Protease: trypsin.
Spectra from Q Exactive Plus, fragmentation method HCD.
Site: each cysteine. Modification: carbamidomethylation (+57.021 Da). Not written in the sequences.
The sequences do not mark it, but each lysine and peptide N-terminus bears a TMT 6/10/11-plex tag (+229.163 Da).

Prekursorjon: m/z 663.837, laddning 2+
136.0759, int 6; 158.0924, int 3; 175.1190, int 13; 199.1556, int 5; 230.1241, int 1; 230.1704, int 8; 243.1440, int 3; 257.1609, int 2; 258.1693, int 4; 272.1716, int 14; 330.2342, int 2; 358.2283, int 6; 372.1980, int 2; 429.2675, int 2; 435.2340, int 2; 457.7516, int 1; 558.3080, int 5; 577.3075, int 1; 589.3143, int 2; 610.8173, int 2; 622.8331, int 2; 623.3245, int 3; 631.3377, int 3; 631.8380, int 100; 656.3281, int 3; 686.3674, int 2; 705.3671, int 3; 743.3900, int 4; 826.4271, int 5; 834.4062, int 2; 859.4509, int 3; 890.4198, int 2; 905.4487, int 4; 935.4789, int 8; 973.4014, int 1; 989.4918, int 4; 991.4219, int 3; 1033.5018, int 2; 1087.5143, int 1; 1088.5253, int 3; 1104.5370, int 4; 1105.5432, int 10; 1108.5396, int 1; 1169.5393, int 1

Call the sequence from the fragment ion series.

The precursor ion at m/z 663.837 carries charge 2+, so its neutral mass is 1325.659 Da.

With a proton (1.007) as the starting point, the b ladder from the N-terminus reads:
b1 358.2283: +357.2210 = Q with the terminal +229.16
b2 429.2675: +71.0392 = A
b3 558.3080: +129.0405 = E
b4 686.3674: +128.0594 = Q
b5 743.3900: +57.0226 = G
b6 890.4198: +147.0298 = M(+15.99)
The gap from the last b ion to the whole peptide (MH+, less water) is 418.24, which corresponds to unidentified residues

Partial sequence: QAEQGM[Oxidation][418.24 Da].

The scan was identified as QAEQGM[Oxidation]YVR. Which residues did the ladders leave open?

Gap 418.24 -> YVR (418.233)
Whole peptide: calculated 1325.660 Da, measured 1325.659.

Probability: 99%
Explained peaks: prec-CH4SO++ = 631.8380, y1 = 175.1190, cleaved tag = 230.1704, b1 = 358.2283, immonium Y = 136.0759, b6-CH4SO = 826.4271, b3 = 558.3080, b5 = 743.3900, y8-CH4SO = 905.4487, b7-CH4SO = 989.4918, y6-CH4SO = 705.3671, y1-NH3 = 158.0924, a1 = 330.2342, b4 = 686.3674, b2 = 429.2675, y7-CH4SO = 834.4062, y2-NH3 = 257.1609, b6 = 890.4198, y5-CH4SO = 577.3075